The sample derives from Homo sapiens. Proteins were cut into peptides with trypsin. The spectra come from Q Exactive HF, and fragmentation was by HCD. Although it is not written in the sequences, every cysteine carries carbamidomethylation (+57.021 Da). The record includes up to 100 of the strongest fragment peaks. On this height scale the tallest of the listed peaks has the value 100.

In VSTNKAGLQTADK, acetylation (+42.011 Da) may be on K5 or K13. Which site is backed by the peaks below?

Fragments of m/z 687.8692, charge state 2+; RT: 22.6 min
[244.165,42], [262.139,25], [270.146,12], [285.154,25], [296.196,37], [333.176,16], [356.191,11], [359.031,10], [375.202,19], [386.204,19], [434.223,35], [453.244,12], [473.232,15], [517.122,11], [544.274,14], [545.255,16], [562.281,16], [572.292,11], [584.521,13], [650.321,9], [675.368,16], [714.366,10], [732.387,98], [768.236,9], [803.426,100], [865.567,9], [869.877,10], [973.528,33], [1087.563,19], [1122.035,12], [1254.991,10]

The modification is on K5: VSTNK(ac)AGLQTADK. y4 at 434.223, y7 at 732.387 and y8 at 803.426 can be matched with the modification on K5, but not with it on K13.

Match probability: 0.90
Explained peaks:
- y2, 262.139
- b3-H2O, 270.146
- internal NK(ac), 285.154
- y3, 333.176
- internal NK(ac)A, 356.191
- internal TNK(ac), 386.204
- y4, 434.223
- internal STNK(ac), 473.232
- y5-H2O, 544.274
- y5-NH3, 545.255
- y5, 562.281
- y6, 675.368
- y7, 732.387
- y8, 803.426
- y9, 973.528
- y10, 1087.563